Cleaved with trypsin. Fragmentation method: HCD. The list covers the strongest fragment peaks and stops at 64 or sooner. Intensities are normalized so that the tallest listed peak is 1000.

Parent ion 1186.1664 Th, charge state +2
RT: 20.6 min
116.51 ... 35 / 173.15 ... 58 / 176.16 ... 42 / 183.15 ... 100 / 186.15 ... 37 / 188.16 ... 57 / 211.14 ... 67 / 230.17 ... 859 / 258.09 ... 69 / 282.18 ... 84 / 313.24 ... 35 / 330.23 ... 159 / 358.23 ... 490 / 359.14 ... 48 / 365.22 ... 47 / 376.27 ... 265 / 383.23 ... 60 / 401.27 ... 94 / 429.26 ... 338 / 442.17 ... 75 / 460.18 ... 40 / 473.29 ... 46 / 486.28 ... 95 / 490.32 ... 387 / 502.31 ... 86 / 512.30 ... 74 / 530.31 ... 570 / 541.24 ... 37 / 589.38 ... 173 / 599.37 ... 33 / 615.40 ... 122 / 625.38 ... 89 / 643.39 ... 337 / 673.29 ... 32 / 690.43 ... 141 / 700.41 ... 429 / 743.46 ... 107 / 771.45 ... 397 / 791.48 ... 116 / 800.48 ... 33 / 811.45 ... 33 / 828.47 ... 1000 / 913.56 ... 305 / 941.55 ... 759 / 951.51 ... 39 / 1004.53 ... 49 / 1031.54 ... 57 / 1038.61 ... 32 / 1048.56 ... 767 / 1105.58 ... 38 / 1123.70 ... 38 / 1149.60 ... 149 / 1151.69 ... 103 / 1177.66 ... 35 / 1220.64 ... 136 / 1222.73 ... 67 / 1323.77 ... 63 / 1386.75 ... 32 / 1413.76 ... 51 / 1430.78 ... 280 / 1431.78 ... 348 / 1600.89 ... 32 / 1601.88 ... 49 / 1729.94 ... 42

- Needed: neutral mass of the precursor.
  First m/z − 1.00728, then × 2: 2370.318 Da.

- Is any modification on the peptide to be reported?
  Yes. Modification entry: a TMT 6/10/11-plex tag on the N-terminus, carbamidomethylation on C14 and a TMT 6/10/11-plex tag on K19.

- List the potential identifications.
  [+229.1629]-QATLGAGLPIATPC[+57.0215]TTVNK[+229.1629], 99%

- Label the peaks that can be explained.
  828.47 -> b(7), 230.17 -> intact tag, 1048.56 -> y(7), 941.55 -> b(8), 530.31 -> b(3), 358.23 -> b(1), 700.41 -> b(5), 771.45 -> b(6), 490.32 -> y(2), 1431.78 -> y(11) isotope, 429.26 -> b(2), 643.39 -> b(4), 913.56 -> a(8), 1430.78 -> y(11), 376.27 -> y(1), 589.38 -> y(3), 330.23 -> a(1), 1149.60 -> y(8), 690.43 -> y(4), 1220.64 -> y(9), 615.40 -> a(4), 791.48 -> y(5), 743.46 -> a(6), 1151.69 -> b(10), 183.15 -> internal LP-CO, 401.27 -> a(2), 625.38 -> b(4)-H2O, 502.31 -> a(3), 282.18 -> internal PIA, 512.30 -> b(3)-H2O, 258.09 -> internal PC[+57.0215], 211.14 -> internal LP, 1222.73 -> b(11), 1323.77 -> b(12), 383.23 -> internal PIAT, 1031.54 -> y(7)-NH3, 1413.76 -> y(11)-NH3, 1601.88 -> y(13) isotope, 359.14 -> internal TPC[+57.0215], 473.29 -> y(2)-NH3, 460.18 -> internal TPC[+57.0215]T, 951.51 -> y(6), 1123.70 -> a(10), 800.48 -> a(7), 811.45 -> b(7)-NH3, 1600.89 -> y(13), 673.29 -> internal PC[+57.0215]TTVN, 1038.61 -> b(9)

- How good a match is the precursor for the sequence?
  Expected m/z 1186.1746; deviation -6.9 ppm.